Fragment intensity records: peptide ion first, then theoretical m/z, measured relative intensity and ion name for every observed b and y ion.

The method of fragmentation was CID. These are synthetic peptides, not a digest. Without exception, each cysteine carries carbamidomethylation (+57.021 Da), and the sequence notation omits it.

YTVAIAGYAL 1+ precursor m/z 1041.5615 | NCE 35
435.224	3	b(4)
494.261	5	y(5)
548.308	6	b(5)
607.345	8	y(6)
619.345	13	b(6)
676.366	12	b(7)
678.382	6	y(7)
777.451	6	y(8)
839.430	83	b(8)
910.467	100	b(9)

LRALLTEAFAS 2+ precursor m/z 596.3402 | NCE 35
177.087	2	y(2)
270.192	1	b(2)
324.155	2	y(3)
341.230	1	b(3)
395.193	2	y(4)
399.248	1	b(7)++
434.766	7	b(8)++
454.314	3	b(4)
508.300	23	b(9)++
524.235	3	y(5)
539.798	8	y(10)++
543.819	100	b(10)++
567.398	24	b(5)
625.283	3	y(6)
668.445	5	b(6)
738.367	2	y(7)
797.488	6	b(7)
868.525	16	b(8)
1015.594	21	b(9)
1086.631	1	b(10)

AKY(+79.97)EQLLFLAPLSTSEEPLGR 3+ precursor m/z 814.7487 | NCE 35
442.277	28	y(4)
443.169	7	b(3)
444.725	3	y(8)++
463.723	2	b(7)++
488.241	1	y(9)++
537.257	15	b(8)++
571.320	17	y(5)
572.212	23	b(4)
593.309	100	y(11)++
628.828	12	y(12)++
629.318	53	b(10)++
677.844	3	b(11)++
685.370	6	y(13)++
700.362	21	y(6)
734.386	10	b(12)++
758.904	11	y(14)++
777.902	8	b(13)++
787.394	22	y(7)
871.988	2	y(16)++
888.442	20	y(8)
926.438	17	b(7)
936.463	10	b(16)++
975.474	23	y(9)
1000.984	9	b(17)++
1073.507	12	b(8)
1088.558	4	y(10)
1106.053	3	b(19)++
1134.564	2	b(20)++
1185.611	63	y(11)
1186.591	52	b(9)
1256.648	10	y(12)
1257.628	43	b(10)
1369.732	2	y(13)